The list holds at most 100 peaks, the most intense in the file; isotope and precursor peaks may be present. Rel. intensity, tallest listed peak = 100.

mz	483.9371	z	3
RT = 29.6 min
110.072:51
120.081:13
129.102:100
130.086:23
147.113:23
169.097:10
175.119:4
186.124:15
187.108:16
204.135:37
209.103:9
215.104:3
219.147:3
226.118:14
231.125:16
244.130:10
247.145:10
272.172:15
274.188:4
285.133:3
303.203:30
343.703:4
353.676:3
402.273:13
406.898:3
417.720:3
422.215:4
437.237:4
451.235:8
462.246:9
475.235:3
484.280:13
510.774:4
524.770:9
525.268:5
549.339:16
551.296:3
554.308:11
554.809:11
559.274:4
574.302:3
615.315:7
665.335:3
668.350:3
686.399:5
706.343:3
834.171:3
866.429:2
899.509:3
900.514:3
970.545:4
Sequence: VDKHANVHFVVGK
Match probability: 99%
Mods: none; Formula: C66H104N20O17; Monoisotopic mass: 1448.7888 Da; Explained intensity: 79%; Backbone bonds with an ion: 11 of 12; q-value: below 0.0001
Fragment annotation: 110.072 H immonium, 120.081 F immonium, 129.102 y1-H2O, 130.086 y1-NH3, 147.113 y1, 186.124 y2-H2O, 187.108 a2, 204.135 y2, 209.103 int. HA, 215.104 b2, 244.130 int. DK, 247.145 int. FV, 285.133 int. HF, 303.203 y3, 343.703 y6^2+, 402.273 y4, 422.215 int. HANV, 451.235 b8^2+, 462.246 b4-H2O, 524.770 b9^2+, 525.268 b9^2+ iso1, 549.339 y5, 551.296 b5, 554.308 y10^2+, 554.809 y10^2+ iso1, 574.302 b10^2+, 665.335 b6, 686.399 y6, 899.509 y8, 900.514 y8 iso1, 970.545 y9

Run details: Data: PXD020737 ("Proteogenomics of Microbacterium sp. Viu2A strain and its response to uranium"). Sample species: Microbacterium sp. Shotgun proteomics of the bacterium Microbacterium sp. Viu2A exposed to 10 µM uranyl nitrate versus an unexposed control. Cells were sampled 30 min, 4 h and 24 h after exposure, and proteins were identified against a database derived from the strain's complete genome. The sample: strain: Viu2A. For digestion, trypsin was used. Source instrument: Q Exactive HF.